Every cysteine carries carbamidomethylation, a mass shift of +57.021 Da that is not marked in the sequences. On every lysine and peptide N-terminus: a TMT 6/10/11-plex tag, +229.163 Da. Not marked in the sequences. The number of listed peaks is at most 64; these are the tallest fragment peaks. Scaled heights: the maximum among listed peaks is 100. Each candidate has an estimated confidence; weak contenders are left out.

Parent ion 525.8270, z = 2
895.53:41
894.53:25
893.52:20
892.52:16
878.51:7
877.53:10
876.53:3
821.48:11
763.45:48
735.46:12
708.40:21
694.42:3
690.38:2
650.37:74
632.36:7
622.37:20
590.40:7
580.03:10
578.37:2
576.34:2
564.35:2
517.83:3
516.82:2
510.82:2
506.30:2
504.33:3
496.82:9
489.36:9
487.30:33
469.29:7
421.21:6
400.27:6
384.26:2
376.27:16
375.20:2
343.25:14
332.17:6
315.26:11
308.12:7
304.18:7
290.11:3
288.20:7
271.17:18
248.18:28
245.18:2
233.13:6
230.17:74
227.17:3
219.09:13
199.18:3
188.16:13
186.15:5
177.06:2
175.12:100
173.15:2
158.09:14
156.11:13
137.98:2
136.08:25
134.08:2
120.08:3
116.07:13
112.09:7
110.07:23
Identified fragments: 175.12 (y1), 288.20 (y2), 564.35 (y4), 708.40 (y6), 343.25 (b1), 400.27 (b2), 487.30 (b3), 650.37 (b4), 763.45 (b5), 876.53 (b6), 158.09 (y1-NH3), 271.17 (y2-NH3), 384.26 (y3-NH3), 469.29 (b3-H2O), 632.36 (b4-H2O), 315.26 (a1), 622.37 (a4), 735.46 (a5), 516.82 (precursor-H2O++), 199.18 (internal LI-CO), 227.17 (internal LI), 290.11 (internal GSY-H2O), 308.12 (internal GSY), 421.21 (internal GSYL), 112.09 (immonium R-NH3), 136.08 (immonium Y), 230.17 (whole tag)
Shortlist: {"LGSYLIR": "98%"}
PTMs: only the fixed ones | Formula: C46[13C]4H84N11[15N]O12 | Calculated mass: 1049.6436 Da | Matched intensity: 61% | Bond coverage: 6 of 6 | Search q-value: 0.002 | From protein: Nuclear autoantigen Sp-100 (Sp100, O35892) | Taxon: Mus musculus | Stretches of unproven order: none

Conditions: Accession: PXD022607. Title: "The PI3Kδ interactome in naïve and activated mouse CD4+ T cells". Organism(s): Mus musculus. Conditions of this sample: material: CD4+ T cell blasts; extract: streptavidin affinity purification; mixed: p110δ-AviTag vs control pull-down, unstimulated vs TCR-stimulated. Cleavage enzyme: trypsin. Instrument = Q Exactive Plus; fragmentation = HCD.